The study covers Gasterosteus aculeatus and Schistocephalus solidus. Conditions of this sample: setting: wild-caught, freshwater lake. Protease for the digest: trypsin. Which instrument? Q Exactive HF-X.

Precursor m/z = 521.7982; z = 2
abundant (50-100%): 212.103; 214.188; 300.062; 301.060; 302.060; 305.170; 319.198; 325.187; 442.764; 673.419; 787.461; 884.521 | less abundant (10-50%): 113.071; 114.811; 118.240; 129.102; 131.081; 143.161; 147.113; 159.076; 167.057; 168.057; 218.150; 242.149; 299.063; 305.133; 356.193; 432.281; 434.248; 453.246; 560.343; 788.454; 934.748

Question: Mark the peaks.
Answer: y1 +K = 147.113, y2 +A = 218.150, y3 +T = 319.198, y4 +I = 432.281, y5 +Q = 560.343, y6 +L = 673.419, y7 +N = 787.461, y8 +P = 884.521, y8++ = 442.764, b2 +GT = 159.076, y1-H2O = 129.102, y8-NH3++ = 434.248, a2 = 131.081, internal PN = 212.103, internal LQ = 242.149, internal PNL = 325.187, internal NLQ = 356.193, internal PNLQ = 453.246

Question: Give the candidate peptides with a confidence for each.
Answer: GTPNLQITAK
Confidence: 0.99
Next best: nothing close